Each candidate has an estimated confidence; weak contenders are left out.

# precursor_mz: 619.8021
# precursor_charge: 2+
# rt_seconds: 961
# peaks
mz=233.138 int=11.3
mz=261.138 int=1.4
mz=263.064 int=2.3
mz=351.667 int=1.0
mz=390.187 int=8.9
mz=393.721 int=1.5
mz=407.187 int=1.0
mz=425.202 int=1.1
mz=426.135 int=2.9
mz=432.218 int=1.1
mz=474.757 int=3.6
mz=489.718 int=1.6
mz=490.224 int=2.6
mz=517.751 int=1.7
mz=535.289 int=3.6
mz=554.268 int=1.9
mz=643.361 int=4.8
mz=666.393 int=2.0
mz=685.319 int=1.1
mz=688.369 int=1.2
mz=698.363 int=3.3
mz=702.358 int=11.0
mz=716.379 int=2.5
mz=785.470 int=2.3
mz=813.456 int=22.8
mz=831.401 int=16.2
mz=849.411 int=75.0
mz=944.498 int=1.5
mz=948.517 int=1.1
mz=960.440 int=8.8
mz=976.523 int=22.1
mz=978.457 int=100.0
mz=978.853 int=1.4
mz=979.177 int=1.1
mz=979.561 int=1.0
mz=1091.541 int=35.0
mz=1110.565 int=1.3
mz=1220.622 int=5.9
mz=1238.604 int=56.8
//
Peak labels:
849.41  y7
425.20  y7 2+
978.46  y8
643.36  b5
813.46  b7
976.52  b8
1091.54  b9
831.40  y7-H2O
960.44  y8-H2O
785.47  a7
1238.60  p
702.36  int. PRGIYD
Possible sequences: {"FIEPRGIYDE": "99%"}
Formula: C57H83N13O18; Calculated monoisotopic mass: 1237.5979 Da; Mass error: -6.7 ppm; Protein match: Eukaryotic translation initiation factor 3 subunit E (eif-3.E, O61820); Taxon: Caenorhabditis elegans

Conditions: organism=Caenorhabditis elegans. The digest was prepared with Glu-C.